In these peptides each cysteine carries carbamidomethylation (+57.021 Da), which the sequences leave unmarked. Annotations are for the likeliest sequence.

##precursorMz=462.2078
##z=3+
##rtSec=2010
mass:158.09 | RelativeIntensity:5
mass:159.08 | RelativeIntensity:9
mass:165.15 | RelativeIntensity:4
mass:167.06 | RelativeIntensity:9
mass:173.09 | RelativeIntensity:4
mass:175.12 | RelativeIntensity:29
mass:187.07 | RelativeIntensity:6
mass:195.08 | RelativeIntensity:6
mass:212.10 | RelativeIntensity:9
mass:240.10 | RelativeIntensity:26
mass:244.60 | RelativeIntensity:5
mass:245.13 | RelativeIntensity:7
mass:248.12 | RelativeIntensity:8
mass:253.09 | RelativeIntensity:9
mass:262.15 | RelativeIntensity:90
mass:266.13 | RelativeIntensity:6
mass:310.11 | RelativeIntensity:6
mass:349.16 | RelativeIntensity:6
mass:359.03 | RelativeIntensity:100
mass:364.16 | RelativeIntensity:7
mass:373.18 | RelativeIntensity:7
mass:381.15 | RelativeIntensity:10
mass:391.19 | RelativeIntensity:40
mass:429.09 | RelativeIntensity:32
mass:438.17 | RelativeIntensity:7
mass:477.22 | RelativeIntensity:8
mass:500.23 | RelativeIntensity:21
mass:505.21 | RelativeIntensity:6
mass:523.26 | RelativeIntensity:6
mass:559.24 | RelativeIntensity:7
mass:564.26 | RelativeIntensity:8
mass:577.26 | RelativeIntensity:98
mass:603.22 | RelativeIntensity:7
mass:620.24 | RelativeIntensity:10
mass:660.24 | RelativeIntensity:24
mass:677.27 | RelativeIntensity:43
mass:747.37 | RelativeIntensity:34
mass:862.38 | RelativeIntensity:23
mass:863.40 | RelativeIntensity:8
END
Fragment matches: y1 +R 175.12 | y2 +S 262.15 | y3 +E 391.19 | y5 +DA 577.26 | y7 +GI 747.37 | y8 +D 862.38 | y9^2 +H 500.23 | y11^2 +GA 564.26 | y1-NH3 158.09 | y2-NH3 245.13 | y3-H2O 373.18 | y5-H2O 559.24 | b2-H2O 240.10 | b5-H2O 505.21 | b6-H2O 620.24 | b7-H2O 677.27 | internal DA-CO 159.08 | internal DA 187.07 | internal HD 253.09 | internal GAH 266.13 | internal HDG 310.11
Putative peptide: EQGAHDGIDAESR [65%] / EQGAHDGLDAESR [30%]
The sequence fits with Ile and with Leu.
Precursor neutral mass: 1383.602 Da

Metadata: Species listed for the study: Alteromonas macleodii and Ruegeria pomeroyi DSS-3. The sample: strain: DSS-3; material: cells; medium: acetate. The protein sample was treated with trypsin for digestion. The instrument in this experiment was Orbitrap Fusion.